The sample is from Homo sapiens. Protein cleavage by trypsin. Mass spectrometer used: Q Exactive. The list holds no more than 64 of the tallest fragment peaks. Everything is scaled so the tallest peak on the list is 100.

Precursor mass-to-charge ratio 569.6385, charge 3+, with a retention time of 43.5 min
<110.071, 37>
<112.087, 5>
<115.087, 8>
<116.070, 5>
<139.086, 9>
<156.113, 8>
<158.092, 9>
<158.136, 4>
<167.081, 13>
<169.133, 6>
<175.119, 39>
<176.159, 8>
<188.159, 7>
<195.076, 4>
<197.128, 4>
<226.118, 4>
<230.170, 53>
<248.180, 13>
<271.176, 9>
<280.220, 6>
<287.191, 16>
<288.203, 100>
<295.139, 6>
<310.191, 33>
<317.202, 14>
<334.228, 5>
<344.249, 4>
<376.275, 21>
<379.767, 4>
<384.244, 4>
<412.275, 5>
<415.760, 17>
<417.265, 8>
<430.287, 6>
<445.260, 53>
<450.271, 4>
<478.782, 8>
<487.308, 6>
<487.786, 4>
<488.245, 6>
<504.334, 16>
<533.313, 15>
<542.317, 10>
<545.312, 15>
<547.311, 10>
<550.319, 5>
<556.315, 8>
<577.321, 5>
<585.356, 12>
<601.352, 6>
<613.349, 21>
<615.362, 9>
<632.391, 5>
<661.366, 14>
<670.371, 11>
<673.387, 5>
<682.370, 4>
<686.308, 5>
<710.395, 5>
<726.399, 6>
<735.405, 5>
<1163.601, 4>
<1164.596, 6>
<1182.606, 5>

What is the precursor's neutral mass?
A neutral mass of 1705.894 Da follows from (m/z − 1.00728) × 3.

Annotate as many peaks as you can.
mz,ion
175.119,y1 +R
288.203,y2 +L
710.395,y6
415.760,b3^2+ +[+229.1629]-K[+229.1629]QD
158.092,y1-NH3
271.176,y2-NH3
450.271,b4-H3PO4^2+
478.782,b5-H3PO4^2+
547.311,b6-H3PO4^2+
661.366,b8-H3PO4^2+
110.071,H immonium
112.087,R-NH3 immonium
230.170,intact tag

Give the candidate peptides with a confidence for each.
1. [+229.1629]-K[+229.1629]QDS[+79.9663]GHLDLR [high, 99%]

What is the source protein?
N(6)-adenosine-methyltransferase catalytic subunit METTL3 (METTL3, Q86U44), residues 27 to 36.